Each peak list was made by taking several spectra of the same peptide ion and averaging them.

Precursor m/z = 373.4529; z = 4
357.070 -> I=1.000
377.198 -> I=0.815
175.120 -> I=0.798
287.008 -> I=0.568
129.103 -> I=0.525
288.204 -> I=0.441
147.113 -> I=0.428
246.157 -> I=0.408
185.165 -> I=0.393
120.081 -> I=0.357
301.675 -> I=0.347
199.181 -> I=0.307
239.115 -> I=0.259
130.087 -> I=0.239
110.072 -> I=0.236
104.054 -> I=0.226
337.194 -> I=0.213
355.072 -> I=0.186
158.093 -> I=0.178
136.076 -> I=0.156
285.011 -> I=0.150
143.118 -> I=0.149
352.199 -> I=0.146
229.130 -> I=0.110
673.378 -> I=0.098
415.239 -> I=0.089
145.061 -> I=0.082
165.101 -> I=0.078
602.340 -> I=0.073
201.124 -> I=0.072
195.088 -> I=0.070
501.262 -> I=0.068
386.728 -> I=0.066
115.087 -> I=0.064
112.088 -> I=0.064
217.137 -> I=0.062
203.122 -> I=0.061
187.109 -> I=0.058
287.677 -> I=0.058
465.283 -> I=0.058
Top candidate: THLLHAVGN[+0.9840]GIMAR (confidence 99%)
Elemental formula: C64H107N21O18S | Matched intensity: 44% | Bond coverage: 11 of 13 | Order taken from the database: T1-H2, N9-G10
Peak labels: imm. M at 104.054, imm. H at 110.072, imm. R-NH3 at 112.088, y1-NH3 at 158.093, y1 at 175.120, y2-NH3 at 229.130, b2 at 239.115, y2 at 246.157, b5^2 at 301.675, b6^2 at 337.194, b3 at 352.199, y3 at 377.198, b7^2 at 386.728, b8^2 at 415.239, b4 at 465.283, b10^2 at 501.262, b5 at 602.340, b6 at 673.378

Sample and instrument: This sample is of Escherichia coli origin. Fragmented using HCD.